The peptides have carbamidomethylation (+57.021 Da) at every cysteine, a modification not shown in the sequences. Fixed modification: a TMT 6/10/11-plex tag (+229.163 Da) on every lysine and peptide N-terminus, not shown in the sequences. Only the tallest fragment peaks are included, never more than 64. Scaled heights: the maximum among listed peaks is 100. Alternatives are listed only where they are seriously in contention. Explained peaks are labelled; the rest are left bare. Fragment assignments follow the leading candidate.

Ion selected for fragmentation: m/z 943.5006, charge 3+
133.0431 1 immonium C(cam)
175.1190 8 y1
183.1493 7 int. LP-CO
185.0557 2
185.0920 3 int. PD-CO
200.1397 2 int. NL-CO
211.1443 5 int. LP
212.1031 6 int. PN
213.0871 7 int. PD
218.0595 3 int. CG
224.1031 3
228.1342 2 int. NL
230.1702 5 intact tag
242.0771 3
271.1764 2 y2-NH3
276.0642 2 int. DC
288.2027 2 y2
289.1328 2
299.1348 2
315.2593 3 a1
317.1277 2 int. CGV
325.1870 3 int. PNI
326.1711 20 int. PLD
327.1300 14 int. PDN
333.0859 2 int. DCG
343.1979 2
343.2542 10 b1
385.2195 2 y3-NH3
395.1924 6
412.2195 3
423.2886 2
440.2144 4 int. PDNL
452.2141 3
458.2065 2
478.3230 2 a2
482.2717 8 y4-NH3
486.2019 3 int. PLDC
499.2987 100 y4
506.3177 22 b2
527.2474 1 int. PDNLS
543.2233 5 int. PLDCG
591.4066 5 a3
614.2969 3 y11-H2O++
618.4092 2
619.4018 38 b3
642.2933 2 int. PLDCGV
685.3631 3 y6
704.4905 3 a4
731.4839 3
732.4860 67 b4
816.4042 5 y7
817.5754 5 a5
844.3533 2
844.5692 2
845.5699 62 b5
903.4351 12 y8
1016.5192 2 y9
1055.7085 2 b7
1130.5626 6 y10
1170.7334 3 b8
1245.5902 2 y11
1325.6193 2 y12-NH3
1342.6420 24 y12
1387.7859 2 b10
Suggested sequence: LYILLPLDCGVPDNLSMADPNIR - 0.99
Modifications: only the fixed ones
Formula: C123[13C]4H207N30[15N]O37S2
Calculated monoisotopic mass: 2827.4815 Da
Precursor error: -0.5 ppm
Explained intensity: 93%
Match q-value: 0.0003
Protein: Stimulator of interferon genes protein (STING1, Q86WV6)
Position in protein: 198-220
Species: Homo sapiens
Measured neutral mass: 2827.480 Da
Residues whose order the peaks leave open: P6-L7, C9-G10, A18-D19, P20-N21

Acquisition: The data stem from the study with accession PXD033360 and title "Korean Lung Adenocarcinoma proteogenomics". The sample originates from Homo sapiens. The sample: material: lung tissue; clinical group: never-smoker lung adenocarcinoma without EGFR or ALK alteration; extract: tryptic peptides, high-pH reversed-phase fraction, global proteome; fraction: 23. Digestion enzyme: trypsin. Spectra from Q Exactive, fragmentation method HCD.